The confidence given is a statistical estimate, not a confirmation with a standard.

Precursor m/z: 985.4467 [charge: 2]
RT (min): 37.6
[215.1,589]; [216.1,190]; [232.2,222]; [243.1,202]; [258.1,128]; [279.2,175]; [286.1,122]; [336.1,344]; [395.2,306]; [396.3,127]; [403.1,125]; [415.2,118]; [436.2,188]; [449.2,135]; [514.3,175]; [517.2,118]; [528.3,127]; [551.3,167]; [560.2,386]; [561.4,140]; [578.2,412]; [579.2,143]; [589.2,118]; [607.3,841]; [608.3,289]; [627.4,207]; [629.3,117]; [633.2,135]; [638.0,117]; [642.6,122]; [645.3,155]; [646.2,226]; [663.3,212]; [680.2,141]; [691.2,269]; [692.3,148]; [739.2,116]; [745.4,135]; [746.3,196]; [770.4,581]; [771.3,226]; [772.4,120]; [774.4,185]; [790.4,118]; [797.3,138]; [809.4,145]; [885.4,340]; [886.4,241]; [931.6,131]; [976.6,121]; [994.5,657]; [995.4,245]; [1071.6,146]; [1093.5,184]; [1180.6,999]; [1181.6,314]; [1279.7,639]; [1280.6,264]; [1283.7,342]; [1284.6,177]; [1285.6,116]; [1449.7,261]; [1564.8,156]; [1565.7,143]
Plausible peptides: {"ELYDGIVSVGQEEDSKSD": "99%"}
Mods: none | Monoisotopic mass: 1968.8800 Da | Error: -0.6 ppm | Bond coverage: 12 of 17 | Organism: Ruminiclostridium cellulolyticum | Neutral mass: 1968.879 Da | Termini: one end was not made by the enzyme | Stretches of unproven order: E1-L2, G10-Q11, S15-D18
Ions assigned:
y11	1180.6
y9	994.5
y12	1279.7
a2	215.1
b5	578.2
b5-H2O	560.2
y11 M+1	1181.6
y12 M+1	1280.6
y14	1449.7
y9 M+1	995.4
a6	663.3
b2	243.1
y4	436.2
y10	1093.5
y5	551.3
y15	1564.8
y7	809.4
y15 M+1	1565.7
b5 M+1	579.2
y6	680.2
b5-H2O M+1	561.4
b7	790.4

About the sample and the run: Cell pellets lysed in SDS/DTT buffer at 60 °C, TCA/acetone precipitation, filter-aided sample preparation with Trypsin/LysC digestion; 2D-LC-MS/MS, label-free, on an Orbitrap instrument. Conditions of this sample: organism: Ruminiclostridium cellulolyticum + Desulfovibrio vulgaris + Methanospirillum hungatei + Methanosaeta concilii; strain: H10 + Hildenborough + JF-1 + GP6; material: cells (quad-culture cell pellet); medium: modified VM medium with 10 g/L cellulose. Digestion protease: trypsin. Acquired on LTQ Orbitrap Elite with HCD. Fragment tolerance: 0.5 m/z.